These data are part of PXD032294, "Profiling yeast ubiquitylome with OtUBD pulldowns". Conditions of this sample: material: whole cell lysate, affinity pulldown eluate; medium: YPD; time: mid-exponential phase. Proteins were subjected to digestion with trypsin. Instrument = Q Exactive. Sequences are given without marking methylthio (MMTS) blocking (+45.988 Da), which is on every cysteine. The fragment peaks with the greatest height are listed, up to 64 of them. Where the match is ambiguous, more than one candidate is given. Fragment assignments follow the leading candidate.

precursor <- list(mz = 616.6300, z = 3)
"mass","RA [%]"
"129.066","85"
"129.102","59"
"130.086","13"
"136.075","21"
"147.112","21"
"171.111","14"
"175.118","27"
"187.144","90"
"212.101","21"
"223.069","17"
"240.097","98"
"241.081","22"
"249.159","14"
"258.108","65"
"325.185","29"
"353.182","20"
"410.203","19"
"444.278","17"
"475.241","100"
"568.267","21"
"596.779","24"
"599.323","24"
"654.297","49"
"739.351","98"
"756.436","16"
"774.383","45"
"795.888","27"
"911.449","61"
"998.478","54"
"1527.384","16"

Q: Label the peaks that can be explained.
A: 136.075 is Imm-Y | 171.111 is internal IG | 175.118 is y1 | 240.097 is b2-H2O | 241.081 is b2-NH3 | 258.108 is b2 | 353.182 is b3-H2O | 410.203 is b4-H2O | 475.241 is y3 | 568.267 is y9^2 | 596.779 is y10^2 | 654.297 is y11^2 | 739.351 is y13^2 | 774.383 is y6 | 795.888 is y14^2 | 911.449 is y7 | 998.478 is y8

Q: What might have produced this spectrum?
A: {"EQIGIDGHSHALDHYR": 0.99}

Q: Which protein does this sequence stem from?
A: Ubiquitin carboxyl-terminal hydrolase 14 (UBP14, P38237), residues 215 to 230.

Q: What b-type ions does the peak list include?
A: b2.